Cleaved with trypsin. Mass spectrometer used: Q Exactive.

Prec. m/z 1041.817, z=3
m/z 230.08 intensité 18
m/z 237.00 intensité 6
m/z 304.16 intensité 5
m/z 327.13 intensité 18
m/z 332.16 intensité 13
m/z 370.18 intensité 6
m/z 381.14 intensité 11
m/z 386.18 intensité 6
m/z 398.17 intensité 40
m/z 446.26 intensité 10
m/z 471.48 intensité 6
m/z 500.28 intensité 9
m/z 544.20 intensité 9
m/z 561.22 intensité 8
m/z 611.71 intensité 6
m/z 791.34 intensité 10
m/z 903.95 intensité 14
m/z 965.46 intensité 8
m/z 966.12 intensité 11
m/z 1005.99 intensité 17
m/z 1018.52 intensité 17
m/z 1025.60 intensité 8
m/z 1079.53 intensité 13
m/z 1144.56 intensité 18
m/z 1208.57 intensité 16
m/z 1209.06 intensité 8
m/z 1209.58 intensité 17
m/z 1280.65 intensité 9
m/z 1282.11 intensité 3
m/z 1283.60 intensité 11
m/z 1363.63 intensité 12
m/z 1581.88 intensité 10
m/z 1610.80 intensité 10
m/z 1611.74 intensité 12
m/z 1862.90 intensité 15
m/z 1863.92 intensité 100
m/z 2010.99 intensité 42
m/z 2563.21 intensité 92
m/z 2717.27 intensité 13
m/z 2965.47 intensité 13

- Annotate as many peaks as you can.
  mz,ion
230.08,b2
327.13,b3
332.16,PAY internal
381.14,b4-NH3
398.17,b4
446.26,y4
544.20,b5-NH3
561.22,b5
791.34,y7
903.95,y16++
965.46,y25+++
1005.99,y18++
1018.52,y9
1079.53,y19++
1208.57,y21++
1280.65,y11
1282.11,y22++
1363.63,y23++
1610.80,y14
1863.92,y17
2010.99,y18
2563.21,y22

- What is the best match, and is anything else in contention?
  DNPAYFEEFFGPVAQMYVVKDDDEAVK
Match probability: 99%